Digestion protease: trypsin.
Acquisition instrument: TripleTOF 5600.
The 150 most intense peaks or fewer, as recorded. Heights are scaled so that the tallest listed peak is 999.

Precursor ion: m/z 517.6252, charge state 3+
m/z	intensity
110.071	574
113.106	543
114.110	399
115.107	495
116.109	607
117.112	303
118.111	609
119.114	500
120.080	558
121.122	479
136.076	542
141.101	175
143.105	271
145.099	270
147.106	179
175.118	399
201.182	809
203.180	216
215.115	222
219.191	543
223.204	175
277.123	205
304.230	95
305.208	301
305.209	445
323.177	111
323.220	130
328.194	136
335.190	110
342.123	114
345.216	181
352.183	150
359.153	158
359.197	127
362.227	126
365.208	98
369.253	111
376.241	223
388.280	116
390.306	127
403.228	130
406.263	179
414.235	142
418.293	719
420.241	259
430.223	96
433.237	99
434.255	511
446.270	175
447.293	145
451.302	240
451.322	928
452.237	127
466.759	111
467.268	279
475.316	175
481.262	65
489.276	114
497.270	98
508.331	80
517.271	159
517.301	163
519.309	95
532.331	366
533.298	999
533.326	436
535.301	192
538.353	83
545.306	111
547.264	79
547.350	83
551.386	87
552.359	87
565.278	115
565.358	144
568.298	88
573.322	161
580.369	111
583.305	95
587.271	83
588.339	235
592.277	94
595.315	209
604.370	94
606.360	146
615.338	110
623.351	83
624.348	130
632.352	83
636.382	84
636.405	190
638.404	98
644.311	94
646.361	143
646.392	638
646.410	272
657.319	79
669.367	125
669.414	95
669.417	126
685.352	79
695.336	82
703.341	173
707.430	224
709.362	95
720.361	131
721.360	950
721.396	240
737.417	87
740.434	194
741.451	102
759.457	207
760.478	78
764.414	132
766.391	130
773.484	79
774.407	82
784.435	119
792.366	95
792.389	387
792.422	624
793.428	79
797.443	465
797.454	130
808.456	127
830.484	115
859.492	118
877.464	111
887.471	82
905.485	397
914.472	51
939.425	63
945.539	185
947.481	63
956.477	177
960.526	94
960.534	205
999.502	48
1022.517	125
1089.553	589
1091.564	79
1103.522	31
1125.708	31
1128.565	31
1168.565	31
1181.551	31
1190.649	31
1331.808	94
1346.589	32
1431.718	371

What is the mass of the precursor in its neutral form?
Computed: 1549.854 Da. Method: (m/z − 1.00728) × 3.

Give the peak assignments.
reporter 113.11, reporter 114.11, reporter 115.11, reporter 116.11, reporter 117.11, reporter 118.11, reporter 119.11, reporter 121.12, y1 175.12, cleaved tag 305.21, y3-NH3 328.19, y3 345.22, internal TADA 359.15, a1 406.26, b1 434.26, y4 446.27, y5 533.30, b2 535.30, b3-H2O 588.34, y6 646.39, b4-H2O 703.34, b4 721.36, y7-H2O 741.45, y7 759.46, b5 792.39, b6-H2O 887.47, b6 905.49, y9 945.54

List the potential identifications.
[iTRAQ8plex]-ETADALISTGLR
Conf.: confident, 99%

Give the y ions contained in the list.
y1, y3, y4, y5, y6, y7 and y9.

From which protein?
Alpha-galactosidase (Ahy_B10g104153, A0A444X4U2), residues 93 to 104.